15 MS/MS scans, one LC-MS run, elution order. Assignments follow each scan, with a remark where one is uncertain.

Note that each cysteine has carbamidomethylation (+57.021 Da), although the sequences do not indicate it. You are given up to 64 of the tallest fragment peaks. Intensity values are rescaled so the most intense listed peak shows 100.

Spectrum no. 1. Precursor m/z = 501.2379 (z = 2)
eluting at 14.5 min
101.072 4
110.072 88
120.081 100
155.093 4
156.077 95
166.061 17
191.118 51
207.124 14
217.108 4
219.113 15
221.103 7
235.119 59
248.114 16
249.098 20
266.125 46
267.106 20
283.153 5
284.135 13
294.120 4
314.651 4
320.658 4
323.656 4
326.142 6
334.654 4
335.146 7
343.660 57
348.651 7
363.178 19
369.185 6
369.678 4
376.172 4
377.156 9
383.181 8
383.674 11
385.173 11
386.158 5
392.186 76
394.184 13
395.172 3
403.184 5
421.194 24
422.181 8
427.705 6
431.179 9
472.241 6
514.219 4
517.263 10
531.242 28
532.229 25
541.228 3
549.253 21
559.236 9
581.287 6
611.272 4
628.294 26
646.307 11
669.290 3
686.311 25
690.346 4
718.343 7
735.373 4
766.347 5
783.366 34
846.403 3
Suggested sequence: none found

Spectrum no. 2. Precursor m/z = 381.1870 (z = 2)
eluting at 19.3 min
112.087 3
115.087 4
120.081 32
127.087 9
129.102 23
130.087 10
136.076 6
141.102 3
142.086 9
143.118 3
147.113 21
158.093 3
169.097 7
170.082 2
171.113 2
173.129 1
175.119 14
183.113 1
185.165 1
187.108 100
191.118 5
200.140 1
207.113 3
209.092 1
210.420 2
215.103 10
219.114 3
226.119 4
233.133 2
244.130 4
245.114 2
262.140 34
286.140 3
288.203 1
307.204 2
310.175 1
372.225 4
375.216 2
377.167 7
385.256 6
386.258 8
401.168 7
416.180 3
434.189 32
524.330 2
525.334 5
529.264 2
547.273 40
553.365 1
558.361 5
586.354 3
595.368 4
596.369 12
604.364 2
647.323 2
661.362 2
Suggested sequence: DVIGDDK
Posterior probability: 0.90
Order not shown by the fragments: D1-V2
Matched peaks: 187.108 a2 | 547.273 y5 | 262.140 y2 | 434.189 y4 | 129.102 y1-H2O | 147.113 y1 | 130.087 y1-NH3 | 215.103 b2 | 401.168 internal IGDD | 377.167 y3 | 244.130 y2-H2O | 416.180 y4-H2O | 286.140 internal IGD | 143.118 internal IG-CO | 529.264 y5-H2O | 171.113 internal IG | 245.114 y2-NH3 | 310.175 b3-H2O

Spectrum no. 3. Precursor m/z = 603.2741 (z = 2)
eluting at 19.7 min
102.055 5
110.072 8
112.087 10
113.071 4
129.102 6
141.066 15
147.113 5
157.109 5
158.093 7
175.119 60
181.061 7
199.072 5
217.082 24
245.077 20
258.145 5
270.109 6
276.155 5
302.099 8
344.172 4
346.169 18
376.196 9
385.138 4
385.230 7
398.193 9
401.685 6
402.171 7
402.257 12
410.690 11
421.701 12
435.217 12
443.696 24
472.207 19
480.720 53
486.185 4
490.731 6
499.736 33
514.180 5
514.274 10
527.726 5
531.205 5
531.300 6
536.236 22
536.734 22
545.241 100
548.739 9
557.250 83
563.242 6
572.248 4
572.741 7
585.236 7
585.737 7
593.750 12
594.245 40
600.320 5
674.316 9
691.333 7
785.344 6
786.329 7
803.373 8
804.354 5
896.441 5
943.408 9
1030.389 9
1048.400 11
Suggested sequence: DGHTNLYEEK
Posterior probability: 0.60
Matched peaks: 398.193 y6++ | 110.072 imm H | 129.102 y1-H2O | 102.055 imm E | 896.441 y7 | 276.155 y2 | 147.113 y1 | 258.145 y2-H2O

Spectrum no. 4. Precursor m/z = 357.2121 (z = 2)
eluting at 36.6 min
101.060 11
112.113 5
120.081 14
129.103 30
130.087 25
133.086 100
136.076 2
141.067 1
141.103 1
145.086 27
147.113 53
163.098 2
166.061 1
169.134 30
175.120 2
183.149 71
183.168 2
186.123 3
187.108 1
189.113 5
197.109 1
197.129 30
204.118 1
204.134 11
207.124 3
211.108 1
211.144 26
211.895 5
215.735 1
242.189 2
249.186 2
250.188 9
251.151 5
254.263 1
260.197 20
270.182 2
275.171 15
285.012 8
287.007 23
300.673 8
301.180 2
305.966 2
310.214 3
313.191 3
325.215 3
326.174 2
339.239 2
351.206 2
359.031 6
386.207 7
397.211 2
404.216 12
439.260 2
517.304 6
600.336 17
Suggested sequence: PLDAGIK
Posterior probability: 0.65
Matched peaks: 183.149 a2 | 147.113 y1 | 129.103 y1-H2O | 211.144 b2 | 130.087 y1-NH3 | 260.197 y2 | 397.211 b4 | 242.189 y2-H2O | 326.174 b3

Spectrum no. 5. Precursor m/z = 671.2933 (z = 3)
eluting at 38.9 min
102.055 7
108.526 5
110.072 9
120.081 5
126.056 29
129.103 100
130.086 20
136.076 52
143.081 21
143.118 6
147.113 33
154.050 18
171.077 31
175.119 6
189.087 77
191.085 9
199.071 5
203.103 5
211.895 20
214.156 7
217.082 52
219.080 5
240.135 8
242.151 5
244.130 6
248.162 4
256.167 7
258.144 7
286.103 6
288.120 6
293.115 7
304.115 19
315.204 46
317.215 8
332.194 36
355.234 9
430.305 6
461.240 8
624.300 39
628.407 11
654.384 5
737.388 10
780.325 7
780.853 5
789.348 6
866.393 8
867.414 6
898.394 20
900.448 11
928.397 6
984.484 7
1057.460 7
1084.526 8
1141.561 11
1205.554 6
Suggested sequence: SESMEDKGTM[Oxidation]YLYEGQK
Posterior probability: 0.95
Order not shown by the fragments: S1-E2, M4-K7, G8-M10, G15-Q16
Matched peaks: 129.103 y1-H2O | 189.087 a2 | 136.076 imm Y | 217.082 b2 | 624.300 y5 | 332.194 y3 | 147.113 y1 | 898.394 y15++ | 130.086 y1-NH3 | 304.115 b3 | 900.448 y7 | 1141.561 y10-CH4SO | 737.388 y6 | 191.085 internal SM-CO | 461.240 y4 | 293.115 internal YE | 258.144 y2-NH3 | 102.055 imm E | 1205.554 y10 | 244.130 internal DK | 286.103 b3-H2O | 219.080 internal SM | 199.071 b2-H2O | 780.853 y13-NH3++

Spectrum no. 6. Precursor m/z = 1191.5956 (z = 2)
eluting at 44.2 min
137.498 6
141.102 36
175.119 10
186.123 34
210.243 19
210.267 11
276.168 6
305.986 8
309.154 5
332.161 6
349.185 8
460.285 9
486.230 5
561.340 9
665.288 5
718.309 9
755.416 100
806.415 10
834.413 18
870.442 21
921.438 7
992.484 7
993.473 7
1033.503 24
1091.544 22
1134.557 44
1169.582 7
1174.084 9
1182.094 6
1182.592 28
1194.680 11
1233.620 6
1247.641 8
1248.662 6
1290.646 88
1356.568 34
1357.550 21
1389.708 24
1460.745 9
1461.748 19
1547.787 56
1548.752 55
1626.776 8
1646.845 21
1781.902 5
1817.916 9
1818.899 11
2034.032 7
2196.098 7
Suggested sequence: unknown

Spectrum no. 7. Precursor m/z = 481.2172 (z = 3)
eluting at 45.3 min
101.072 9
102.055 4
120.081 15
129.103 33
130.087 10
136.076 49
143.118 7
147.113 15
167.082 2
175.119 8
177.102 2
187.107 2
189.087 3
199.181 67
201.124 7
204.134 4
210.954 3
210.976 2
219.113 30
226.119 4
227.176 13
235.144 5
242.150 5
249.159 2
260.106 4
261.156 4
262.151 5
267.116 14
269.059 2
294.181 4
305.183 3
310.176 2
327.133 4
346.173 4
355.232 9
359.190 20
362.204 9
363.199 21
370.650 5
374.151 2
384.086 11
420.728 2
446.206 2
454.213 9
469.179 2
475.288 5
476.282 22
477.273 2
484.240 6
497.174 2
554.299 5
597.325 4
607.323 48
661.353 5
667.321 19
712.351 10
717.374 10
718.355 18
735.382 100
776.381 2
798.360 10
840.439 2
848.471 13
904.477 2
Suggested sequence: not identified

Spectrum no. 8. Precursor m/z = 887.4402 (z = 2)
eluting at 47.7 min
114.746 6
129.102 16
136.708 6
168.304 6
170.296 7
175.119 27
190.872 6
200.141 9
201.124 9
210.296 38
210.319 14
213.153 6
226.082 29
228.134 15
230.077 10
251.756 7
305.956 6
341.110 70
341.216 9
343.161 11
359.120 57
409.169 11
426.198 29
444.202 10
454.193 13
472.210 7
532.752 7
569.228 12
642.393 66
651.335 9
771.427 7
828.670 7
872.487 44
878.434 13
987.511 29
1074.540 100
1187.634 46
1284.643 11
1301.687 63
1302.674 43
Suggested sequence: unidentified

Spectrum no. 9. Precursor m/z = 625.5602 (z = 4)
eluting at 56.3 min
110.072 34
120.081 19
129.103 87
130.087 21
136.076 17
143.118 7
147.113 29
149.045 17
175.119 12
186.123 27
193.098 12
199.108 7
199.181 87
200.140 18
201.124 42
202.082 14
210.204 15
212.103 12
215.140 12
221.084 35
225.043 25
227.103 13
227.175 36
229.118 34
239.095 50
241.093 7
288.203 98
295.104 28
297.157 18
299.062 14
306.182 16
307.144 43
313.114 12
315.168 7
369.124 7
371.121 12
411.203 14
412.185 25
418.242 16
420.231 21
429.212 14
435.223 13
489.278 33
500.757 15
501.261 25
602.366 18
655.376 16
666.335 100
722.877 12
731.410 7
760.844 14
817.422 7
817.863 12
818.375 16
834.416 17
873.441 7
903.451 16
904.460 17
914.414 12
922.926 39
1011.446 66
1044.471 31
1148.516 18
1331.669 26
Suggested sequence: ILEGKNPLDNTGVHPESYDICK
Posterior probability: 0.90
Order not shown by the fragments: E3-N6, P7-L8, D9-V13, P15-D19
Matched peaks: 199.181 a2 | 129.103 y1-H2O | 1011.446 y8 | 307.144 y2 | 922.926 y16++ | 227.175 b2 | 110.072 imm H | 147.113 y1 | 130.087 y1-NH3 | 420.231 y3 | 1148.516 y9 | 297.157 internal EGK-H2O | 136.076 imm Y | 655.376 b6 | 429.212 internal EGKN | 817.863 y14++ | 914.414 y16-NH3++ | 315.168 internal EGK

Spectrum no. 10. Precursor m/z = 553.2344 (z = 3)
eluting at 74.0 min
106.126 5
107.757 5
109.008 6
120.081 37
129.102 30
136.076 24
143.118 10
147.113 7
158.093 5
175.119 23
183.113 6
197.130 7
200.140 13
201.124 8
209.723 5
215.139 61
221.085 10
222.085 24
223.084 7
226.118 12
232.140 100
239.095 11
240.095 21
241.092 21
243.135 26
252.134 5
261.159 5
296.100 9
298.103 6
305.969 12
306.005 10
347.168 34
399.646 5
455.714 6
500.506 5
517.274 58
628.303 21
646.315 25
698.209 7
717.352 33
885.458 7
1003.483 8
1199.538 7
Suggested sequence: no confident match

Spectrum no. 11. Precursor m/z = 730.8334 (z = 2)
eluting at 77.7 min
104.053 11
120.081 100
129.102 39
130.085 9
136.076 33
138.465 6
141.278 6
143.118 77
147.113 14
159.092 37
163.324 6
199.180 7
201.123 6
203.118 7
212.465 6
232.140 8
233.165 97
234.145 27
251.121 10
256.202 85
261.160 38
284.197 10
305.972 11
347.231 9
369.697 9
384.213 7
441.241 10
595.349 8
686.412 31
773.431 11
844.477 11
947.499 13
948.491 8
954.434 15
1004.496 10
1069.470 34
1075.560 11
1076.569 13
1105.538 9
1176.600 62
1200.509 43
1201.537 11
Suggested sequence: LFMDDDEFTLSK
Posterior probability: 0.98
Order not shown by the fragments: L1-F2, D5-E7, F8-T9
Matched peaks: 120.081 imm F | 233.165 a2 | 1200.509 y10 | 129.102 y1-H2O | 261.160 b2 | 1069.470 y9 | 234.145 y2 | 954.434 y8 | 147.113 y1 | 104.053 imm M | 347.231 y3 | 130.085 y1-NH3 | 595.349 y5 | 201.123 internal LS

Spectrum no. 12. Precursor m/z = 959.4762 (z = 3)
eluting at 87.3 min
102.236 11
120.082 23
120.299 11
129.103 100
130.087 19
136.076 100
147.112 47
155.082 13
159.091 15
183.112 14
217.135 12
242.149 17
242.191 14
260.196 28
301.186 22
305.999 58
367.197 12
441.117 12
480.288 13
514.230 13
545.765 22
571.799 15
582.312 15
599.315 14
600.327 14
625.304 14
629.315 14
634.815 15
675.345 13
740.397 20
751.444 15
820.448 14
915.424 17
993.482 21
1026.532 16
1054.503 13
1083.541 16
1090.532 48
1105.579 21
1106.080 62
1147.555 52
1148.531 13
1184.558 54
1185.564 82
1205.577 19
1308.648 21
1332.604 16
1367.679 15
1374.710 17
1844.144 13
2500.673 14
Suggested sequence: no reliable match

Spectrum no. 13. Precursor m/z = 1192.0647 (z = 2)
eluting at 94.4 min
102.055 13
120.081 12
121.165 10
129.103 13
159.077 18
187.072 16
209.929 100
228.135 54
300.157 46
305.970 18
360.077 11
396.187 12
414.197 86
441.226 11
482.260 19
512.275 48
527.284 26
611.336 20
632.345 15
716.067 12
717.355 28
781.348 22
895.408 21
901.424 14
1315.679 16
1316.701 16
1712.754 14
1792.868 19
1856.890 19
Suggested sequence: DALNIPALTGMYVENPGADM[Oxidation]FK
Posterior probability: 0.90
Order not shown by the fragments: D1-A2, P6-E14, P16-K22
Matched peaks: 414.197 b4 | 300.157 b3 | 717.355 y7-CH4SO | 527.284 b5 | 781.348 y7 | 895.408 y8 | 1792.868 y17-CH4SO | 1856.890 y17 | 159.077 a2 | 187.072 b2 | 129.103 y1-H2O | 102.055 imm E | 396.187 b4-H2O | 120.081 imm F

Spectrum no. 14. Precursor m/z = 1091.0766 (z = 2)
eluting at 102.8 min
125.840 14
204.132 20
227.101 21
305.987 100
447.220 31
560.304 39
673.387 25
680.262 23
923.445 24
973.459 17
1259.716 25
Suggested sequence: PENNNQLLEEITLLLNEGK
Posterior probability: 0.90
Order not shown by the fragments: P1-E2, N3-L8, E9-L13, N16-E17, G18-K19
Matched peaks: 560.304 y5 | 447.220 y4 | 673.387 y6 | 923.445 b8 | 680.262 b6-NH3 | 227.101 b2 | 204.132 y2

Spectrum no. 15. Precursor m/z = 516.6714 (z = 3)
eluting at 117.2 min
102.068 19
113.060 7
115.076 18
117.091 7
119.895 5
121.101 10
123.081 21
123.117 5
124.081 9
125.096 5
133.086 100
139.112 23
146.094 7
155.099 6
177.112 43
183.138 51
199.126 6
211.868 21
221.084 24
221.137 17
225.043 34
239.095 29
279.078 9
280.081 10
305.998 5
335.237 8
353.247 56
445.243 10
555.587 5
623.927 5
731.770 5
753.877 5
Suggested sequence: unassigned

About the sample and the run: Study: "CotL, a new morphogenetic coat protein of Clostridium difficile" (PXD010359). Species of origin: Clostridioides difficile 630. The study characterises CotL, a spore coat protein of Clostridioides difficile needed for assembly of the spore coat and exosporium. Shotgun proteomics of purified spores was used to identify spore proteins. Only one run, from strain 630 spores, is deposited here. Recorded for this sample: strain: 630; material: spores; extract: total spore proteins, urea 8 M. Enzyme: trypsin. Mass spectrometer: Q Exactive HF. Fragmentation method: HCD.